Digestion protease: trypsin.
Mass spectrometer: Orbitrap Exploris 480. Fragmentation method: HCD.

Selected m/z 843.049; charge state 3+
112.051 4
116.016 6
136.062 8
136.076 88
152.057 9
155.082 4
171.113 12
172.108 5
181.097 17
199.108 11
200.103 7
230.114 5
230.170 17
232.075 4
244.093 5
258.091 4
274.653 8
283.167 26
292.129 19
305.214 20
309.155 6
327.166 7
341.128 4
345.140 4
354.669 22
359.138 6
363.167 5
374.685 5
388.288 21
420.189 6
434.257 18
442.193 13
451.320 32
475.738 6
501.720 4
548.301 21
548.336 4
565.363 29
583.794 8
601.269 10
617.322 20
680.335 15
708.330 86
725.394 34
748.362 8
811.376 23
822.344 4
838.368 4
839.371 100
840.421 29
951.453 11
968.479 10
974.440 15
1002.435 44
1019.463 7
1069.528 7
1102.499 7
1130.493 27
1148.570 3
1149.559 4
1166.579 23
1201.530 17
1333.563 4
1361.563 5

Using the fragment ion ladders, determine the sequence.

In neutral form, the 3+ precursor at m/z 843.049 has a mass of 2526.125 Da.

y ladder, read from the C-terminal end, beginning with water plus a proton (19.018):
y1 451.320: +432.302 = K(+304.21)
y2 565.363: +114.043 = N
y3 725.394: +160.031 = C(+57.02)
y4 840.421: +115.027 = D
y5 968.479: +128.058 = Q
y6 1069.528: +101.049 = T
y7 1166.579: +97.051 = P
From the last y ion to the whole peptide (MH+): 1360.55 = a gap, left open

b ladder (N-terminus first), start = proton (1.007):
b1 434.257: +433.250 = E with the terminal +304.21
b2 548.301: +114.044 = N
b3 708.330: +160.029 = C(+57.02)
b4 839.371: +131.041 = M
b5 1002.435: +163.064 = Y
b6 1130.493: +128.058 = Q
b7 1201.530: +71.037 = A
b8 1361.563: +160.033 = C(+57.02)

[TMTpro]-ENC[Carbamidomethyl]MYQAC[Carbamidomethyl]PTQDC[Carbamidomethyl]NK[TMTpro] matches; calculated mass 2526.126 Da.

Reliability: 99%
Matched peaks:
451.320  y1 +K[TMTpro]
565.363  y2 +N
725.394  y3 +C[Carbamidomethyl]
840.421  y4 +D
968.479  y5 +Q
1069.528  y6 +T
1166.579  y7 +P
583.794  y7++
434.257  b1 +[TMTpro]-E
548.301  b2 +N
708.330  b3 +C[Carbamidomethyl]
839.371  b4 +M
1002.435  b5 +Y
1130.493  b6 +Q
1201.530  b7 +A
1361.563  b8 +C[Carbamidomethyl]
548.336  y2-NH3
951.453  y5-NH3
475.738  y5-H2O++
1148.570  y7-H2O
1149.559  y7-NH3
822.344  b4-NH3
680.335  a3
811.376  a4
974.440  a5
1102.499  a6
1333.563  a8
171.113  int PT-CO
172.108  int QA-CO
181.097  int PT-H2O
199.108  int PT
200.103  int QA
230.114  int TQ
232.075  int AC[Carbamidomethyl]
244.093  int QD
258.091  int C[Carbamidomethyl]P
292.129  int YQ
309.155  int PTQ-H2O
327.166  int PTQ
341.128  int C[Carbamidomethyl]PT-H2O
345.140  int TQD
359.138  int C[Carbamidomethyl]PT
363.167  int YQA
442.193  int PTQD
136.076  Y immonium
305.214  whole tag